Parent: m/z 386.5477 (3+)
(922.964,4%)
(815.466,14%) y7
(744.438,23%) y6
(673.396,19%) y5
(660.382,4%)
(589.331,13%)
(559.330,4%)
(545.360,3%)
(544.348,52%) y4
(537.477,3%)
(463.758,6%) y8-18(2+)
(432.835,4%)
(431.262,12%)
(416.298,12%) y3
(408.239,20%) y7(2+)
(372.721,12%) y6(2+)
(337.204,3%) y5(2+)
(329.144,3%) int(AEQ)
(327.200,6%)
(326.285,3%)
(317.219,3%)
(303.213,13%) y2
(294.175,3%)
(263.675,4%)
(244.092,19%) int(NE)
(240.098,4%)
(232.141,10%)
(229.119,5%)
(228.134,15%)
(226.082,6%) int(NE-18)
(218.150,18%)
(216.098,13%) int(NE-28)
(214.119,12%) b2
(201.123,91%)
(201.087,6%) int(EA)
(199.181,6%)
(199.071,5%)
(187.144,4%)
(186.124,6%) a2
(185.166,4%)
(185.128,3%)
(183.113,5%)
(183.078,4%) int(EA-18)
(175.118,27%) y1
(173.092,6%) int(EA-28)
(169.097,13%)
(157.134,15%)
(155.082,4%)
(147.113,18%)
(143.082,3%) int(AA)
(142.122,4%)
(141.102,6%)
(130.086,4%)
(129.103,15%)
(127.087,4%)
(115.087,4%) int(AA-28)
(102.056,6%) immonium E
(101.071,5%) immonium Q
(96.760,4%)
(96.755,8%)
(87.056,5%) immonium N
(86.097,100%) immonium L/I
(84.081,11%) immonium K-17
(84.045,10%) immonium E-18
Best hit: VNEAAEQIKR [99%]
Modifications: none
Elemental formula: C48H84N16O17
Theoretical neutral mass: 1156.6200 Da
Precursor error: +1.1 ppm
From protein: Succinate--CoA ligase [GDP-forming] subunit beta, mitochondrial (TRIADDRAFT_55336, B3RUL6)
Position in protein: 214-223
Neutral mass: 1156.621 Da
Order not shown by the fragments: V1-N2

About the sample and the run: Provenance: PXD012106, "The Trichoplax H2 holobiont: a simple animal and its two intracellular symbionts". Species of origin: Trichoplax sp. H2. Recorded for this sample: material: whole animals. The protease here was trypsin. MS/MS on Q Exactive, fragmentation by HCD.